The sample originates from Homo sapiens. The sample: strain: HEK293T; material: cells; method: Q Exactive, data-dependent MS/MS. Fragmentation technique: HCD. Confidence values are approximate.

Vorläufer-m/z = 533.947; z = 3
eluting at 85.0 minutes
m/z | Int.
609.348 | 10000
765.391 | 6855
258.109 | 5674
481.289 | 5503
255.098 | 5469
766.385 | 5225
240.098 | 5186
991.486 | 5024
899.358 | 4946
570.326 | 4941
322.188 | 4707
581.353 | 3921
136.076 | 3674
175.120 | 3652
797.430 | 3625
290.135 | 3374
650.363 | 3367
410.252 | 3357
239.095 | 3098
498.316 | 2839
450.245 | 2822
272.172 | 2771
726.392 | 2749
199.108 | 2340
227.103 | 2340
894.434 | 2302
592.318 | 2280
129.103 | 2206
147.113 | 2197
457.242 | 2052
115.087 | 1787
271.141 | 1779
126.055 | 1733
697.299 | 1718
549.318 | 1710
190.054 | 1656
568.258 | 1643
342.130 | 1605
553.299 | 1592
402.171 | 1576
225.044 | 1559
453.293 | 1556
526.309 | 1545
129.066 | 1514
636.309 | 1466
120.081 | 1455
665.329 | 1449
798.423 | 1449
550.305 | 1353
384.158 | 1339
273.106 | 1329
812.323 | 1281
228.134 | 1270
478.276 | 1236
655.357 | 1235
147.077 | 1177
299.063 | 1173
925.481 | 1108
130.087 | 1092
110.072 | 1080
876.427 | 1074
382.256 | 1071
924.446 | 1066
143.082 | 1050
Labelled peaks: b6 = 609.348 | y6 = 765.391 | b5 = 481.289 | y8 = 991.486 | y2 = 322.188 | a6 = 581.353 | y1 = 175.120 | y5 = 650.363 | b4 = 410.252 | y3 = 450.245 | y7 = 894.434 | b6-NH3 = 592.318 | y4 = 549.318 | internal PED = 342.130 | a5 = 453.293 | F immonium = 120.081 | y12-NH3++ = 665.329 | internal GVA = 228.134 | y7-H2O = 876.427 | a4 = 382.256
ID: RPGVAQPEDTVQFR
ID confidence: 0.99
PTMs: none
Formula: C69H110N22O22
Share of listed intensity explained: 39%
Bonds covered: 10 of 13
From protein: Large ribosomal subunit protein uL23m (MRPL23, Q16540)
Taxon: Homo sapiens
Precursor neutral mass: 1598.819 Da
Order not fixed by the main ion series: R1-V4